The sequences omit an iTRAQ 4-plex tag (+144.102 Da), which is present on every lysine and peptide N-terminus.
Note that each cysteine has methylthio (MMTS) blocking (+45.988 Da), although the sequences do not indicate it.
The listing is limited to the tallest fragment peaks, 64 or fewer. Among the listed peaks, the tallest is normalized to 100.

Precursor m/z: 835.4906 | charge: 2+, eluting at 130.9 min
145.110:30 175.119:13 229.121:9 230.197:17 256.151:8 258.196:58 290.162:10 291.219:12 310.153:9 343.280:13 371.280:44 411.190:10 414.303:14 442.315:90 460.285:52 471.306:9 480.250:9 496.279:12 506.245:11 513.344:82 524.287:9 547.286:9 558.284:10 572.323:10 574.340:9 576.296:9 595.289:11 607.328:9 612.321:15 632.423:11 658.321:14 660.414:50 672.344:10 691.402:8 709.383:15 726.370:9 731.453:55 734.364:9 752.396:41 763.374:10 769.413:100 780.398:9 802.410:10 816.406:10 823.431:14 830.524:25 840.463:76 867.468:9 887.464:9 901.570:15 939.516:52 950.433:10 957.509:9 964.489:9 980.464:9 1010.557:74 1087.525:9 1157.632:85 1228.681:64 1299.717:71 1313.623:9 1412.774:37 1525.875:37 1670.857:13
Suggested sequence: LIAAFAVAPPDTIAR
Chance of being right: 99%
PTMs: only the fixed ones
Chemical formula: C75[13C]3H128N19[15N]O20
Calculated mass: 1668.9685 Da
Precursor error: -1.1 ppm
Explained intensity: 74%
Bonds covered: 10 of 14
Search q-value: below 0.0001
Residues whose order the peaks leave open: P9-D11, T12-A14
Fragment annotation: 769.41 [y7] | 442.32 [b3] | 1157.63 [y11] | 513.34 [b4] | 840.46 [y8] | 1010.56 [y10] | 1299.72 [y13] | 1228.68 [y12] | 258.20 [b1] | 731.45 [b6] | 460.29 [y4] | 939.52 [y9] | 660.41 [b5] | 371.28 [b2] | 752.40 [y7-17] | 1412.77 [y14] | 145.11 [whole tag] | 830.52 [b7] | 230.20 [a1] | 901.57 [b8] | 823.43 [y8-17] | 175.12 [y1] | 343.28 [a2] | 632.42 [a5] | 411.19 [internal PPDT] | 558.28 [y5-17]

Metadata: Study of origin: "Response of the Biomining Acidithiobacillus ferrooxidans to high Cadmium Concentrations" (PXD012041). Sample species: Acidithiobacillus ferrooxidans ATCC 53993. Experimental condition: strain: ATCC 53993; material: cells; itraq mix: control (114), adapted to 100 mM CdSO4 (115), 60 min shock in 75 mM CdSO4 (116). The enzyme used for digestion was trypsin. Mass spectrometer used: TripleTOF 5600.